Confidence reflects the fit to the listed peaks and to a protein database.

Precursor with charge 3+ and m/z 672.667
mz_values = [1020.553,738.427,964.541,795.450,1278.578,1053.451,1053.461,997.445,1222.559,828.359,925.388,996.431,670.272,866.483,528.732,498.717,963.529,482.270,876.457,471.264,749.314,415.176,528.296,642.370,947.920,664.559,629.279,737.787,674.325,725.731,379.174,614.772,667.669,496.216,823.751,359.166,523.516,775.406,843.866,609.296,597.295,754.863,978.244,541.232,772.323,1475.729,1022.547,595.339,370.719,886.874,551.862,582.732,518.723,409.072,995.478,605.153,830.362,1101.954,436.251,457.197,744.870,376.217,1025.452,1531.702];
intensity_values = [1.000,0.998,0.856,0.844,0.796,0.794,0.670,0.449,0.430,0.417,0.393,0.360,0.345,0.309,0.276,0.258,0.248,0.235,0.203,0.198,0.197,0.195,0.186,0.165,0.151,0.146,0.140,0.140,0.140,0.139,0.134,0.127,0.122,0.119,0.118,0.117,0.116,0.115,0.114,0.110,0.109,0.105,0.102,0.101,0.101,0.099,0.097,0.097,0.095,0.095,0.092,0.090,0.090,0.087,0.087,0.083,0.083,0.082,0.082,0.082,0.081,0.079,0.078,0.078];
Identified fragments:
  482.270 y8 2+
  498.717 b8 2+
  830.362 b14 2+
  996.431 b8
  1020.553 y9
  1053.451 b9
First choice: C[Carbamidomethyl]RTTSQFDGDYISKLPK
Assignment confidence: 0.60
Alternative assignments: -

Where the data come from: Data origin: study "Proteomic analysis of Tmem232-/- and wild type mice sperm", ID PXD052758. Organism: Mus musculus. Experimental condition: material: sperm from caudal epididymis; time: 8 weeks old; multiplexed genotypes: Tmem232 knockout and wild type. The protein sample was treated with trypsin for digestion. Mass spectrometer used: timsTOF Pro. The software merged each recognised isotope cluster into one peak at charge 1.